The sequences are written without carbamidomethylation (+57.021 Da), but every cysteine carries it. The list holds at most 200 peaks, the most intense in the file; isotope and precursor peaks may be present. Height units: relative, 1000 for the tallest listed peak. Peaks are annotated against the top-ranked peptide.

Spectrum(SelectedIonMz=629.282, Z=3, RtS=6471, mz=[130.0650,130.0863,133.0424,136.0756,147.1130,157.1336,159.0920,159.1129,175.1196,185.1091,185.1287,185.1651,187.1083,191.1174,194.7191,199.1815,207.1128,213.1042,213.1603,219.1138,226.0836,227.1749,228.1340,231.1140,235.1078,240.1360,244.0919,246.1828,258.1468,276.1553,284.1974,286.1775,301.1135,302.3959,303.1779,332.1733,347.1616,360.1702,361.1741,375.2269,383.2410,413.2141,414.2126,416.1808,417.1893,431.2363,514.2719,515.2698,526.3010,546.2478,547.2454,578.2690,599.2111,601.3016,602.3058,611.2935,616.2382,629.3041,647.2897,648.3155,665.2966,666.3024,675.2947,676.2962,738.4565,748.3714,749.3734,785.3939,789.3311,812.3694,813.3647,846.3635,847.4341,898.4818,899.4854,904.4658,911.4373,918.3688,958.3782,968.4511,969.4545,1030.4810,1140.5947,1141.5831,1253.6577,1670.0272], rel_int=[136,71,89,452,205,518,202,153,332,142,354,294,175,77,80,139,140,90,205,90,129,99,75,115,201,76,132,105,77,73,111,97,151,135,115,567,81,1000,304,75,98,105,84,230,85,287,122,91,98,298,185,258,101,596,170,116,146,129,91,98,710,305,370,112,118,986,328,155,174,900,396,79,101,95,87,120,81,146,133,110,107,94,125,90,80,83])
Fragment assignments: y(1) +R (175.1196), y(2) +Q (303.1779), y(3) +Q (431.2363), y(4) +M(ox) (578.2690), y(5) +S (665.2966), y(6) +F (812.3694), y(7) +V (911.4373), y(8) +G (968.4511), b(2) +(+26)-FW (360.1702), b(3) +W (546.2478), b(4) +E (675.2947), b(5) +N (789.3311), b(6) +E (918.3688), y(4)-CH4SO (514.2719), y(5)-CH4SO (601.3016), y(5)-H2O (647.2897), y(6)-CH4SO (748.3714), y(7)-CH4SO (847.4341), y(8)-CH4SO (904.4658), b(7)-NH3 (958.3782), a(2) (332.1733), int(NEG) (301.1135), immonium W (159.0920), b(2) iso1 (361.1741), y(5)-CH4SO iso1 (602.3058), y(5) iso1 (666.3024), b(4) iso1 (676.2962), y(6)-CH4SO iso1 (749.3734), y(8) iso1 (969.4545)
ID: (+26)-FWWENEGVFSM(ox)QQR 85% / something unlisted 15%
Mods: an acetaldehyde adduct on the N-terminus and oxidation on M11 | Matched intensity: 54% | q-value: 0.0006 | Protein: Myeloperoxidase (MPO, P05164) | Position in protein: 678-691 | Neutral mass: 1884.824 Da

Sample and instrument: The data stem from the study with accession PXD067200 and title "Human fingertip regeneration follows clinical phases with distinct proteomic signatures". The sample under study is from Homo sapiens. Conditions of this sample: material: wound fluid; clinical group: fingertip amputation wound; treatment: silicone finger cap. The proteins were cleaved with trypsin. Instrument: Q Exactive HF.